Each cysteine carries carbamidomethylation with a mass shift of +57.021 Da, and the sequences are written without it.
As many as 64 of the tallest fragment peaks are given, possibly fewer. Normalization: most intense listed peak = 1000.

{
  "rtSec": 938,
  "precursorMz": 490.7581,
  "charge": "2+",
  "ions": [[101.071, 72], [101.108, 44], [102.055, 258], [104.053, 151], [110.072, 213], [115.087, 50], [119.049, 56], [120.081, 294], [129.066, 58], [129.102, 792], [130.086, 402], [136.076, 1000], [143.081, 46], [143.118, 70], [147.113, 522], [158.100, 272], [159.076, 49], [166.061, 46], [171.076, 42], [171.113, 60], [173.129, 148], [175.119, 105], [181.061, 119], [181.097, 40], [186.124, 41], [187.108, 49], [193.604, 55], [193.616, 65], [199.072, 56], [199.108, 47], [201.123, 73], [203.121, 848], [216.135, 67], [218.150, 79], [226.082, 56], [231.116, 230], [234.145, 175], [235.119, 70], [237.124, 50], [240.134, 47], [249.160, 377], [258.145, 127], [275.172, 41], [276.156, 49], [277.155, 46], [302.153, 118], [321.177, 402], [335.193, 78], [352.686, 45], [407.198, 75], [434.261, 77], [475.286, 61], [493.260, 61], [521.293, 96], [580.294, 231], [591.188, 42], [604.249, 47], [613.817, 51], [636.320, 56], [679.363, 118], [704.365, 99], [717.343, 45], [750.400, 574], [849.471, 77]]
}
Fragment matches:
y1 147.113
y2 234.145
y3 321.177
y4 434.261
y5 521.293
y7 679.363
y8 750.400
y9 849.471
b2 231.116
b3 302.153
y1-18 129.102
y1-17 130.086
y2-18 216.135
a2 203.121
int. GSL-18 240.134
int. GSL 258.145
imm. K 101.108
imm. M 104.053
Top candidate: MVATGSLSSK - high
Modifications: none | Formula: C40H73N11O15S | Calculated monoisotopic mass: 979.5008 Da | Cleavages seen: 8 of 9 | Organism: Homo sapiens | Residues whose order the peaks leave open: T4-G5

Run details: The biological material was derived from Homo sapiens. Experimental condition: material: blood plasma; clinical group: obesity; extract: undepleted plasma digest. Proteins were proteolysed with trypsin. Fragmentation: HCD.